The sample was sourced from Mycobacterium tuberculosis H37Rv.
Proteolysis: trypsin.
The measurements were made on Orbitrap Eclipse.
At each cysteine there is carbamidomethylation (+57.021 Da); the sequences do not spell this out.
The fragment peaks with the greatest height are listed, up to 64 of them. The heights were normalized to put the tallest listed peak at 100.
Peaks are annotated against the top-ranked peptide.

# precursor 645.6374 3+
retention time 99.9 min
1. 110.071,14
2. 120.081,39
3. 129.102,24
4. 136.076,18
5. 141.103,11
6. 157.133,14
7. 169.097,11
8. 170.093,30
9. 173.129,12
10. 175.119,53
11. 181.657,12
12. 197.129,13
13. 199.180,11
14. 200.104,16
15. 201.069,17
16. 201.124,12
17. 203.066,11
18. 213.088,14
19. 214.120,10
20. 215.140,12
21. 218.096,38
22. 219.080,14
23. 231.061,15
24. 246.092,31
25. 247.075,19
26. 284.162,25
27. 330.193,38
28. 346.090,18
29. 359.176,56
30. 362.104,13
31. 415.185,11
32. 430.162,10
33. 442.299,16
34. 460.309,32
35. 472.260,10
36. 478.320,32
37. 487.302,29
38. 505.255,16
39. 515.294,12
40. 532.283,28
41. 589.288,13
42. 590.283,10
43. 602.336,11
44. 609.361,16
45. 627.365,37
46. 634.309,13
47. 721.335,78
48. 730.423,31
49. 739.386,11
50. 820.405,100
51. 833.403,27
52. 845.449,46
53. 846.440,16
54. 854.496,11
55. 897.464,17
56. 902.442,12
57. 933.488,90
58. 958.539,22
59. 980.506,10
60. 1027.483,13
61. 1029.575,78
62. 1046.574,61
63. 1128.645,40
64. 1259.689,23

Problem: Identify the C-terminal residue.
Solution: Arginine [R].

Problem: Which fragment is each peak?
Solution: 175.119 is y1 | 487.302 is y4 | 602.336 is y5 | 730.423 is y6 | 845.449 is y7 | 958.539 is y8 | 1029.575 is y9 | 515.294 is y9++ | 1128.645 is y10 | 1259.689 is y11 | 902.442 is y16++ | 247.075 is b2 | 362.104 is b3 | 219.080 is a2 | 346.090 is internal-DDD | 430.162 is internal-DDAQ

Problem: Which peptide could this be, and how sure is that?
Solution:
1) MDDDAQMVAIDKDQLAR, probability 99%
Likely also present: NMLLVSECVAR/2 at m/z 646.33, with 246.092 is b2 | 359.176 is b3 | 472.260 is b4 | 505.255 is y4 | 721.335 is y6 | 820.405 is y7 | 933.488 is y8 | 1046.574 is y9